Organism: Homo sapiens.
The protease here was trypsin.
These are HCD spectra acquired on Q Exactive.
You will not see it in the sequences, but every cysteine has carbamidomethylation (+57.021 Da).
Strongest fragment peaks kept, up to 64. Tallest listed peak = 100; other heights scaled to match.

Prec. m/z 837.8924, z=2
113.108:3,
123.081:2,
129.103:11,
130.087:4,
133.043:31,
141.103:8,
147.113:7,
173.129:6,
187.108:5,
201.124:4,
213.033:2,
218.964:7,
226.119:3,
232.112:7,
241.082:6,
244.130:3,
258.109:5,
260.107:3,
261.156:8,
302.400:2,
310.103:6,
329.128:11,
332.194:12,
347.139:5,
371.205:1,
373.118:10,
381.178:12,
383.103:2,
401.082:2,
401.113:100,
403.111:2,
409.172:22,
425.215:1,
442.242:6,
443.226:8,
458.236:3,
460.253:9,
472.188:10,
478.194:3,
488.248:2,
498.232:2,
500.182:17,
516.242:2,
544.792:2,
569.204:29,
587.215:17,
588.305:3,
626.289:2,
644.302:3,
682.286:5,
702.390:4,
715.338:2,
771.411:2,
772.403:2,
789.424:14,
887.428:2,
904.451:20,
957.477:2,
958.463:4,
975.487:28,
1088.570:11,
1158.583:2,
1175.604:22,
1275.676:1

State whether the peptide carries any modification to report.
Yes, record cyclisation to pyroglutamate on the N-terminus and a diglycine remnant of ubiquitin on K10.

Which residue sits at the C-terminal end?
K, lysine.

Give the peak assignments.
ion	m/z
y1 +K	147.113
y2 +N	261.156
y3 +A	332.194
y4 +Q	460.253
y5 +K[GG]	702.390
y6 +S	789.424
y7 +D	904.451
y8 +A	975.487
y8(2+)	488.248
y9 +L	1088.570
y9(2+)	544.792
y10 +S	1175.604
y10(2+)	588.305
b2 +[Gln->pyro-Glu]-QE	241.082
b3 +C	401.113
b4 +V	500.182
b5 +S	587.215
y1-18	129.103
y1-17	130.087
y2-17	244.130
y4-18	442.242
y4-17	443.226
y6-18	771.411
y6-17	772.403
y7-17	887.428
y8-18	957.477
y8-17	958.463
y10-17	1158.583
b3-18	383.103
b5-18	569.204
b6-18	682.286
a3	373.118
a4	472.188
int SL-28	173.129
int VS	187.108
int SL	201.124
int CV-28	232.112
int CV	260.107
int CVS-18	329.128
int CVS	347.139
int K[GG]Q	371.205
int SK[GG]Q	458.236
int ADSK[GG]	516.242
immonium C(cam)	133.043

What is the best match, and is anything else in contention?
[Gln->pyro-Glu]-QECVSLADSK[GG]QANK
Match probability: 0.99

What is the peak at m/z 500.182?
The identity of the m/z 500.182 peak is b4: the first 4 residues (QECV), charge 1+.

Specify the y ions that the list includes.
y1, y2, y3, y4, y5, y6, y7, y8, y9 and y10.

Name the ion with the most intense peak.
The ion b3 gives the peak at m/z 401.113; it corresponds to the first 3 residues (QEC), charge 1+.

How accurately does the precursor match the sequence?
The m/z calculates to 837.8912, so the error is +1.4 ppm.